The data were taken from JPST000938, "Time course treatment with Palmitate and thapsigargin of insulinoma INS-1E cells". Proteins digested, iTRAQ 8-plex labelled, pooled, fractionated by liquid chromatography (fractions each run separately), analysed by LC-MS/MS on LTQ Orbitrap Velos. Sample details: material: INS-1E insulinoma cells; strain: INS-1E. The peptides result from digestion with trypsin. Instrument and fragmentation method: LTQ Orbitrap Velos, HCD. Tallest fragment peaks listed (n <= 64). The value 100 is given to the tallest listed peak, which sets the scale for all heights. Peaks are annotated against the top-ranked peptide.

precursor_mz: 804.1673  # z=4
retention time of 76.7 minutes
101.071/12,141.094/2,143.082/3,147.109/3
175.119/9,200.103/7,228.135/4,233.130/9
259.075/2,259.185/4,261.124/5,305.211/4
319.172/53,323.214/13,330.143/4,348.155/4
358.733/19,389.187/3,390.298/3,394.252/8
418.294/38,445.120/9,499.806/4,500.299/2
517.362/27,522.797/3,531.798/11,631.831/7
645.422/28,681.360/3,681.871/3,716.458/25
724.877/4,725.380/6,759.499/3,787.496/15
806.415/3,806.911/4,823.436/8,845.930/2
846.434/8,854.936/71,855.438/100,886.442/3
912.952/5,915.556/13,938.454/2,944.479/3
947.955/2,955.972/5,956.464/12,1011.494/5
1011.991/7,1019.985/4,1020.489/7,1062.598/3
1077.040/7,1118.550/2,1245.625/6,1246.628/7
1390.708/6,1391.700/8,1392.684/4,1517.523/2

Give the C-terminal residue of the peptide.
R, that is, arginine.

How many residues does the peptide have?
The peptide has 26 residues.

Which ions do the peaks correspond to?
y1 175.119
y3 319.172
y7 823.436
y8 938.454
y11++ 631.831
y12++ 681.360
y13++ 724.877
y14++ 806.415
y15++ 854.936
y17++ 955.972
y18++ 1019.985
b1 418.294
b2 517.362
b3 645.422
b4 716.458
b5 787.496
b6 915.556
b7 1062.598
y11-NH3 1245.625
y15-H2O++ 845.930
y15-NH3++ 846.434
y18-NH3++ 1011.494
a1 390.298
a5 759.499
int(AA) 143.082
int(QA) 200.103
int(VQ) 228.135
int(M(+15.99)L-CO) 233.130
int(M(+15.99)L) 261.124
int(PYS-H2O) 330.143
int(PYS) 348.155
int(QM(+15.99)L) 389.187
immonium Q 101.071
cleaved tag 305.211
y12++ 13C 681.871
y13++ 13C 725.380
y14++ 13C 806.911
y15++ 13C 855.438
y18-NH3++ 13C 1011.991
y18++ 13C 1020.489
y11-NH3 13C 1246.628

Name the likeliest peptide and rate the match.
(+304.21)-LVQAAQM(+15.99)LQSDPYSVPARDYLIDGSR (99%)